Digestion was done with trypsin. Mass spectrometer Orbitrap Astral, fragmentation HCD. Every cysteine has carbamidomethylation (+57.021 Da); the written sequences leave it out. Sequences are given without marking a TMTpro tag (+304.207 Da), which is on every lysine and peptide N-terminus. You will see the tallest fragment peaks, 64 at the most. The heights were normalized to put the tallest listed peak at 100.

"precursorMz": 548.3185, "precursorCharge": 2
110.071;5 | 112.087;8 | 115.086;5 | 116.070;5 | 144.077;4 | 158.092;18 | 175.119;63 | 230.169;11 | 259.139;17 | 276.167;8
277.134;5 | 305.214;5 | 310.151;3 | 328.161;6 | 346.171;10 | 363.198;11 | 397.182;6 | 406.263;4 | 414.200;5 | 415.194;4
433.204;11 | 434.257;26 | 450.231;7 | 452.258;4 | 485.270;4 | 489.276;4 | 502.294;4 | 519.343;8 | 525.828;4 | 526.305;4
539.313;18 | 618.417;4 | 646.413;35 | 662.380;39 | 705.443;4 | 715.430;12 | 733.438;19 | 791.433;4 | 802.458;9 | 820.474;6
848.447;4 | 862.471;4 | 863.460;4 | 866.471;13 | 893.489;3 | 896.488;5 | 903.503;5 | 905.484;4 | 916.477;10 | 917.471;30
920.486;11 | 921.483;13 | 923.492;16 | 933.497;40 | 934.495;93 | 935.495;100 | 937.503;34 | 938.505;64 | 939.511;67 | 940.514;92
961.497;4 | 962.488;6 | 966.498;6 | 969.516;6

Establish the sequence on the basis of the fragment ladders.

The uncharged mass of the precursor at m/z 548.3185 (2+) is 1094.622 Da.

y ladder, starting at 19.018 for water plus a proton, read from the C-terminus:
y1 175.119: +156.101 = R
y2 276.167: +101.048 = T
y3 363.198: +87.031 = S
y4 450.231: +87.033 = S
y6 662.380: +212.149 = possibly L/I + V (order not shown)
MH+ - last y ion: 433.25 = E with the terminal +304.21

The b series is read from the N-terminus and starts from a proton (1.007):
b1 434.257: +433.250 = E with the terminal +304.21
b3 646.413: +212.156 = possibly L/I + V (order not shown)
b4 733.438: +87.025 = S
b5 820.474: +87.036 = S
Taking water and the last b ion from MH+ leaves 257.15 = possibly R + T (order not shown)

Combined: E[gap 212.156]SSTR. These steps give only the mass of each gap.

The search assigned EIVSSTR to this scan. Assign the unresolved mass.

IV weighs 212.152, for the gap of 212.156.
The whole peptide comes to 1094.626 Da, against 1094.622 measured.

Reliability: strong, 95%
What each peak is:
y(1): 175.119
y(2): 276.167
y(3): 363.198
y(4): 450.231
y(6): 662.380
b(1): 434.257
b(3): 646.413
b(4): 733.438
b(5): 820.474
y(1)-NH3: 158.092
y(2)-NH3: 259.139
y(3)-NH3: 346.171
y(4)-NH3: 433.204
b(4)-H2O: 715.430
b(5)-H2O: 802.458
b(6)-H2O: 903.503
a(1): 406.263
a(2): 519.343
a(3): 618.417
a(4): 705.443
parent-H2O++: 539.313
imm(R-NH3): 112.087
intact tag: 305.214